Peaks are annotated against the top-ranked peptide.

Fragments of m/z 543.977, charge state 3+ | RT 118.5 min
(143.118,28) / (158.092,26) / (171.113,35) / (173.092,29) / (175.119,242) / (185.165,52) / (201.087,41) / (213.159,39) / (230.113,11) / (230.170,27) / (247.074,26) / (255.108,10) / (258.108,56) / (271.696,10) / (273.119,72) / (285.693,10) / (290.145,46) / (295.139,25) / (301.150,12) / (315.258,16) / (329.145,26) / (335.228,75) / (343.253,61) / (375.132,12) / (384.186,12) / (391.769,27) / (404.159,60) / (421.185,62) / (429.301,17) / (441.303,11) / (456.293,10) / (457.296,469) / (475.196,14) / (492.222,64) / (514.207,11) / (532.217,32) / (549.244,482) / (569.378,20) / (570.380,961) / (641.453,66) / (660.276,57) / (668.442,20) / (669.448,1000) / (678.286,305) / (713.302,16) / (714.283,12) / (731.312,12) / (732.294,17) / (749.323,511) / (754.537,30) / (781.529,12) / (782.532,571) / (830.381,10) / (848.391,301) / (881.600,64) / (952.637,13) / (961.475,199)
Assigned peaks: 175.119 is y1; 290.145 is y2; 421.185 is y3; 492.222 is y4; 549.244 is y5; 678.286 is y6; 749.323 is y7; 848.391 is y8; 961.475 is y9; 343.253 is b1; 457.296 is b2; 570.380 is b3; 669.448 is b4; 782.532 is b5; 881.600 is b6; 952.637 is b7; 158.092 is y1-NH3; 273.119 is y2-NH3; 404.159 is y3-NH3; 475.196 is y4-NH3; 532.217 is y5-NH3; 660.276 is y6-H2O; 731.312 is y7-H2O; 732.294 is y7-NH3; 830.381 is y8-H2O; 315.258 is a1; 429.301 is a2; 641.453 is a4; 754.537 is a5; 143.118 is VA-CO internal; 171.113 is VA internal; 173.092 is AE-CO internal; 185.165 is IV-CO internal; 201.087 is AE internal; 213.159 is IV internal; 247.074 is MD internal; 258.108 is AEG internal; 329.145 is AEGA internal; 375.132 is GAMD internal; 230.170 is whole tag
Candidate: [TMT6plex]-LNIVIVAEGAMDR
Confidence: very strong, 99%
Alternatives: none in contention
PTMs: a TMT 6/10/11-plex tag on the N-terminus
Formula: C68[13C]4H125N18[15N]O21S
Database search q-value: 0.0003
Measured neutral mass: 1628.909 Da

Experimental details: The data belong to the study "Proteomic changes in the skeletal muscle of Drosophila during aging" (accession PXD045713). This sample is of Drosophila melanogaster origin. The sample: run type: fraction series; strain: w1118; material: thorax (skeletal muscle), male; mixed conditions: age 1 week and 8 weeks; fraction: 3. Digest: trypsin. Peptides were fragmented with HCD and the spectra were recorded on Orbitrap Fusion.